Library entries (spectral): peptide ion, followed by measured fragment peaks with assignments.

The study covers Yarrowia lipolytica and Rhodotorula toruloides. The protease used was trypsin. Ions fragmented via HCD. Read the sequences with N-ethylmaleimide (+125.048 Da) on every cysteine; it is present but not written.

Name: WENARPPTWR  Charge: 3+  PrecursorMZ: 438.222
110.070   15
130.064   57
132.080   75
136.075   63
141.065   12
156.076   14
158.092   12 [y1-NH3]
159.076   24
159.091   246 [W immonium]
160.075   16
170.059   430
175.118   61 [y1]
178.324   28
183.148   16
185.164   13
187.069   14
216.101   56
225.100   23
235.143   41
243.108   10
263.139   13
271.107   31
279.133   40
288.134   17 [a2]
299.101   43
316.128   18 [b2]
320.644   14 [b5-NH3++]
328.679   33 [y5++]
333.658   13
342.186   19 [internal NAR]
344.174   22 [y2-NH3]
344.677   67
347.652   20
357.618   19
358.119   30
361.198   16 [y2]
369.223   14
391.173   12
396.117   12
406.729   21 [y6++]
415.186   14
426.542   27
432.546   400 [precursor-NH3+++]
432.616   12
442.247   99 [y7++]
453.220   17
462.247   12 [y3]
471.229   24 [internal ENAR]
474.305   16
477.209   22
482.235   14 [internal PPTW]
483.312   12
490.754   45 [y8-NH3++]
499.269   540 [y8++]
504.754   18
526.273   12
541.779   18
546.274   13
554.785   244 [y9-H2O++]
555.278   45 [y9-NH3++]
559.297   31 [y4]
563.790   999 [y9++]
567.233   18
568.782   25
575.277   11
582.779   12
591.293   154
597.243   28
611.347   25
612.352   51
637.344   11
639.324   18 [y5-NH3]
656.351   150 [y5]
688.347   25
711.303   11
748.371   10
766.386   11
778.416   11
795.426   18 [y6-NH3]
952.472   11
ID confidence: 0.99

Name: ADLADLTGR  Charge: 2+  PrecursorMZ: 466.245
110.071   16
115.086   18
120.080   12
136.075   16
141.065   84
147.112   11
157.133   94 [internal LA-CO]
159.076   82 [a2]
159.091   23
175.118   57 [y1]
178.312   15
178.327   13
185.127   97 [internal LA]
187.070   145 [b2]
201.122   86 [internal DL-CO]
213.085   12
229.117   49 [internal DL]
232.139   72 [y2]
254.150   62
258.109   15
272.159   38 [a3]
280.166   20
282.144   17 [b3-H2O]
286.644   12
290.145   11
300.155   315 [b3]
316.161   22 [y3-NH3]
325.186   76
326.170   15
328.151   12
333.187   168 [y3]
343.199   22 [a4]
353.181   27 [b4-H2O]
371.191   50 [b4]
373.213   45 [y7++]
401.200   12 [internal ADLT]
403.230   34
415.183   14 [internal DLAD]
428.258   11 [y4-H2O]
429.245   11 [y4-NH3]
435.717   20
446.272   319 [y4]
446.343   14
468.213   12 [b5-H2O]
486.219   27 [b5]
543.288   15 [y5-H2O]
544.273   13 [y5-NH3]
549.743   14
561.299   963 [y5]
589.307   52
614.328   18 [y6-H2O]
632.336   999 [y6]
745.419   330 [y7]
746.412   20
860.445   78 [y8]
870.434   11
ID confidence: 0.99